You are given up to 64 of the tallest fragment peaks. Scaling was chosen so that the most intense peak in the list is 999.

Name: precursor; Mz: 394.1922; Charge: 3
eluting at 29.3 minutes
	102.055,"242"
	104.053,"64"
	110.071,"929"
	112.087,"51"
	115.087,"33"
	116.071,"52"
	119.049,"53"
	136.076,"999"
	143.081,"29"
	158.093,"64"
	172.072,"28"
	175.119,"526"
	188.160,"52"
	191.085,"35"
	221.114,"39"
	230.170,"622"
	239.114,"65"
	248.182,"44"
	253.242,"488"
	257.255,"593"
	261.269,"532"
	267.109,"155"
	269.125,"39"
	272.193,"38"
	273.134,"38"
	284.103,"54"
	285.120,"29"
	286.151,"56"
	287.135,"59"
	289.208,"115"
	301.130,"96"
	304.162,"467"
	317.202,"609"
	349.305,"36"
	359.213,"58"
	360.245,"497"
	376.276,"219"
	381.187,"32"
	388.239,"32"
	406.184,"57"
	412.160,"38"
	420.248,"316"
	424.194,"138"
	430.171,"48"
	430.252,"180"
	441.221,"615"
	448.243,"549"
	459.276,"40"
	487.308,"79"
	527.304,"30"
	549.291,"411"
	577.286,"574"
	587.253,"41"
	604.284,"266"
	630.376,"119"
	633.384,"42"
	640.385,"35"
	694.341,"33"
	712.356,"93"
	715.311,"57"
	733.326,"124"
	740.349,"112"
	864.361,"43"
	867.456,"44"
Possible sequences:
#1 [+229.1629]-SMEYHER, 0.99
Elemental formula: C47[13C]4H78N13[15N]O16S
Calculated mass: 1179.5545 Da
Intensity explained: 70%
Cleavages seen: 6 of 6
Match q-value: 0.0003
From protein: Outer dynein arm-docking complex subunit 4 (MGAL_10B020476, A0A8B6DRX3)
Species: Mytilus galloprovincialis
Observed mass: 1179.555 Da
Order not fixed by the main ion series: none
Peak annotations:
- 102.055: immonium E
- 104.053: immonium M
- 110.071: immonium H
- 112.087: immonium R-17
- 136.076: immonium Y
- 158.093: y(1)-17
- 175.119: y(1)
- 221.114: y(3)^2+
- 230.170: cleaved tag
- 239.114: internal HE-28
- 267.109: internal HE
- 273.134: internal YH-28
- 286.151: y(2)-18
- 287.135: y(2)-17
- 289.208: a(1)
- 301.130: internal YH
- 304.162: y(2)
- 317.202: b(1)
- 412.160: internal EYH-18
- 420.248: a(2)
- 424.194: y(3)-17
- 430.171: internal EYH
- 441.221: y(3)
- 448.243: b(2)
- 549.291: a(3)
- 577.286: b(3)
- 587.253: y(4)-17
- 604.284: y(4)
- 712.356: a(4)
- 715.311: y(5)-18
- 733.326: y(5)
- 740.349: b(4)
- 864.361: y(6)

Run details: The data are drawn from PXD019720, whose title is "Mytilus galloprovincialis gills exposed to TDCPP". Species of origin: Mytilus galloprovincialis. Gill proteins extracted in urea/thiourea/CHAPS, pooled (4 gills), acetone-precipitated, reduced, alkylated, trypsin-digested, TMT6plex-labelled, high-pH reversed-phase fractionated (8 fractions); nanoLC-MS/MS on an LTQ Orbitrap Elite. Conditions of this sample: run type: fraction series; material: gills; mixed conditions: control, solvent control (acetone) and TDCPP 10 µg/L at 7 and 28 days; extract: high pH reversed-phase peptide fraction; fraction: fraction 4. Protease used: trypsin. Recorded on LTQ Orbitrap Elite.